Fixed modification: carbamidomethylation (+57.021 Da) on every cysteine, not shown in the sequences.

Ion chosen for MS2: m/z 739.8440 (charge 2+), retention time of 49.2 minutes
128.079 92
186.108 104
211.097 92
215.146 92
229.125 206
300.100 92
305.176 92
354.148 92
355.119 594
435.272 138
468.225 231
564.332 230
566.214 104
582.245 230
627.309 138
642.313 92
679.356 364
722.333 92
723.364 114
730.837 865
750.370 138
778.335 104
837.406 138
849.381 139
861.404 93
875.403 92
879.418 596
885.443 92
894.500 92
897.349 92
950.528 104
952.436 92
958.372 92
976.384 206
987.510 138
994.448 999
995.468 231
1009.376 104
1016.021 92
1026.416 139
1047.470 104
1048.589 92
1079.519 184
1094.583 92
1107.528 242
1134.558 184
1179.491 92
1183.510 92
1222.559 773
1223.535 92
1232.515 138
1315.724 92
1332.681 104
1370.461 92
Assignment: QQDLDEADELFR (very high)
PTMs: none
Calculated mass: 1477.6685 Da
Explained intensity: 47%
Organism: Mus musculus
Residues whose order the peaks leave open: A7-E9, L10-R12
Peak identities: y3 +LFR = 435.272; y6 +ADE = 750.370; y7 +E = 879.418; y8 +D = 994.448; y9 +L = 1107.528; y10 +D = 1222.559; y7-H2O = 861.404; b3-NH3 = 355.119; b5-H2O = 582.245; b8-H2O = 897.349; precursor-H2O 2+ = 730.837

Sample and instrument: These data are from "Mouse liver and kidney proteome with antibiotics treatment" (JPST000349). Material from Mus musculus was analysed. Liver and kidney membrane fractions (crude and plasma membrane), digested and analysed on a TripleTOF 5600 in information-dependent acquisition mode. Proteins were cut into peptides with trypsin. Source instrument: TripleTOF 5600.